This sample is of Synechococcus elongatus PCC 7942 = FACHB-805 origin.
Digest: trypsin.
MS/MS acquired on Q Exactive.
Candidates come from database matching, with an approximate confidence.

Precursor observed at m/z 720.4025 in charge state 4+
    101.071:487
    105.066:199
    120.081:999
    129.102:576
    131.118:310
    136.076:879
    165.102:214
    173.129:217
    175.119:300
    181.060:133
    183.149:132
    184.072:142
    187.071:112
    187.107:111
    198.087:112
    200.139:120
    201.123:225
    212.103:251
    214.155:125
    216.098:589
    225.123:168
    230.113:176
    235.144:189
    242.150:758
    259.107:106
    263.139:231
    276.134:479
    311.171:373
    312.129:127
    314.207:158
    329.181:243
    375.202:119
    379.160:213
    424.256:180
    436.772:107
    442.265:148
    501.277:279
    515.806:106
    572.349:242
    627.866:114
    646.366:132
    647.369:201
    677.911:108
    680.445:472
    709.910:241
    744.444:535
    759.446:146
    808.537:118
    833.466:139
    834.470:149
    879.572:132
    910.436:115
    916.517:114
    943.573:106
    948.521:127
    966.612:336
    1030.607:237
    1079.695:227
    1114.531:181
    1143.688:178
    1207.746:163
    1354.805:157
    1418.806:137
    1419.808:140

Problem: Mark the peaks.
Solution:
- y1, 175.119
- y6, 744.444
- y7^2+, 436.772
- y8, 943.573
- y9, 1030.607
- y9^2+, 515.806
- y10, 1143.688
- y10^2+, 572.349
- y12, 1418.806
- y12^2+, 709.910
- y13^2+, 759.446
- y16^2+, 948.521
- b2, 242.150
- b3, 329.181
- b4, 442.265
- y6-CH4SO, 680.445
- y7-CH4SO, 808.537
- y8-CH4SO, 879.572
- y9-CH4SO, 966.612
- y10-CH4SO, 1079.695
- y11-CH4SO, 1207.746
- y11-NH3^2+, 627.866
- y12-CH4SO^2+, 677.911
- y16-CH4SO^2+, 916.517
- b2-NH3, 225.123
- b3-H2O, 311.171
- b4-H2O, 424.256
- a2, 214.155
- int. SI-CO, 173.129
- int. SV, 187.107
- int. QS-H2O, 198.087
- int. AK, 200.139
- int. SI, 201.123
- int. QS, 216.098
- int. YV-CO, 235.144
- int. YV, 263.139
- int. FQ, 276.134
- int. SIL, 314.207
- int. VFQ, 375.202
- int. SQY, 379.160
- Imm-Q, 101.071
- Imm-F, 120.081
- Imm-Y, 136.076
- y12 M+1, 1419.808

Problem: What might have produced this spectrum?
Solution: LQSILQNSVSQYVFQLSAKPM[Oxidation]LLVR
Estimated probability: 0.99

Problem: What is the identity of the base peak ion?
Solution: The ion Imm-F gives the peak at m/z 120.081; it corresponds to the immonium ion of phenylalanine.